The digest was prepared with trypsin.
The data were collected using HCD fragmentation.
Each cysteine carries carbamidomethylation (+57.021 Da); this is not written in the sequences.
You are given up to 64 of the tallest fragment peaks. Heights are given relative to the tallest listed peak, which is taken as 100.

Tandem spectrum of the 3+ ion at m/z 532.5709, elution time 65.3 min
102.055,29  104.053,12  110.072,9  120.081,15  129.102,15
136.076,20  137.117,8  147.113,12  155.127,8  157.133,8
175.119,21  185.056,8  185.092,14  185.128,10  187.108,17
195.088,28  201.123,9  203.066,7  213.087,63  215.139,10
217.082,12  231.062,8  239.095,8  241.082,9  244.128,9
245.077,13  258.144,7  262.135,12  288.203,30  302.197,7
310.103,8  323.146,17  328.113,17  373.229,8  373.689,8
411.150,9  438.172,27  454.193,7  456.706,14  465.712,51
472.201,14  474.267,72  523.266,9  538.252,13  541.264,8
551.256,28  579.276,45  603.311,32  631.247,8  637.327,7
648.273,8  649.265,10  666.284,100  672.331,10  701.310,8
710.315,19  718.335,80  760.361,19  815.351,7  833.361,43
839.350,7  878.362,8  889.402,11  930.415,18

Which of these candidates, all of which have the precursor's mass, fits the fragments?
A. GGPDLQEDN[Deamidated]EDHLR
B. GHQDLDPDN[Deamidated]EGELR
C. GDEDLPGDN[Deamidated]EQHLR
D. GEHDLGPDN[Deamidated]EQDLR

B, sequence GHQDLDPDN[Deamidated]EGELR. Matches (b and y ions) = 2 for A, 15 for B, 3 for C and 3 for D.

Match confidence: very high
Peaks accounted for:
102.055 imm E
110.072 imm H
175.119 y1
185.092 DP-CO internal
195.088 b2
203.066 DN[Deamidated]-CO internal
213.087 DP internal
217.082 N[Deamidated]E-CO internal
231.062 DN[Deamidated] internal
245.077 N[Deamidated]E internal
288.203 y2
323.146 b3
328.113 DPD internal
438.172 b4
456.706 y8-H2O++
465.712 y8++
472.201 QDLD internal
474.267 y4
523.266 a5
551.256 b5
603.311 y5
648.273 b6-H2O
666.284 b6
701.310 y12++
718.335 y6
815.351 y7-H2O
833.361 y7
878.362 b8
930.415 y8